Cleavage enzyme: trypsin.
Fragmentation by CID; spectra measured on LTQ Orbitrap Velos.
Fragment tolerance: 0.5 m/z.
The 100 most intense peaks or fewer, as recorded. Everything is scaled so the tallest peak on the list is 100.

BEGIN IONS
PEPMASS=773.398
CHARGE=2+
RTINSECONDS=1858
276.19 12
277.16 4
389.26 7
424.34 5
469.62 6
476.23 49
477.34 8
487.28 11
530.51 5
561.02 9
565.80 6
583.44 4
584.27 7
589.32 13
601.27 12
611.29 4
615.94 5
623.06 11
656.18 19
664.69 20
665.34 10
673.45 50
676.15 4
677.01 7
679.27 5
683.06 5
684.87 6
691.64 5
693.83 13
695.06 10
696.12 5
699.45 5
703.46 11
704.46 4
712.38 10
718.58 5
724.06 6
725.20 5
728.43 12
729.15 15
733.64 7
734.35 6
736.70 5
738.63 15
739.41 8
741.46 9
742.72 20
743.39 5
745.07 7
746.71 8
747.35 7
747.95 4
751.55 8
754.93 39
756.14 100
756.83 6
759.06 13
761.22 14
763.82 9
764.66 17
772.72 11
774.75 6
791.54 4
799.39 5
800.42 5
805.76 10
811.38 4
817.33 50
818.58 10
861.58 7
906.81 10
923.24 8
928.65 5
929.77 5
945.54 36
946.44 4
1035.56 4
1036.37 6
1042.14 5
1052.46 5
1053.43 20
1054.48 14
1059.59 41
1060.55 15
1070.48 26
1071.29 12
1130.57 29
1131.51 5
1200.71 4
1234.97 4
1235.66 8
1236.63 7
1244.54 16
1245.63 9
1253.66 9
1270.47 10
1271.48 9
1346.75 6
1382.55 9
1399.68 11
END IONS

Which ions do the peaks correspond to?
276.19 → y2
389.26 → y3
476.23 → y4
589.32 → y5
703.46 → y6
817.33 → y7
945.54 → y8
1059.59 → y9
1130.57 → y10
565.80 → y10^2
1244.54 → y11
623.06 → y11^2
673.45 → y12^2
487.28 → b5
601.27 → b6
729.15 → b7
1070.48 → b10
1270.47 → b12
1399.68 → b13
799.39 → y7-H2O
800.42 → y7-NH3
584.27 → b6-NH3
712.38 → b7-NH3
1052.46 → b10-H2O
1053.43 → b10-NH3
1253.66 → b12-NH3
1382.55 → b13-NH3
764.66 → parent-H2O^2
477.34 → y4 M+1
704.46 → y6 M+1
946.44 → y8 M+1
1054.48 → b10-NH3 M+1
1060.55 → y9 M+1
1071.29 → b10 M+1
1131.51 → y10 M+1
1245.63 → y11 M+1
1271.48 → b12 M+1

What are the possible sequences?
SLTNANQNNISIEK (confidence 99%)

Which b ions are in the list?
b5, b6, b7, b10, b12 and b13.

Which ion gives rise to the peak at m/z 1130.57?
That peak, m/z 1130.57, is y10: the last 10 residues (ANQNNISIEK), charge 1+.

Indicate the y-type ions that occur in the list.
y2, y3, y4, y5, y6, y7, y8, y9, y10, y11 and y12.

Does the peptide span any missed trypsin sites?
No.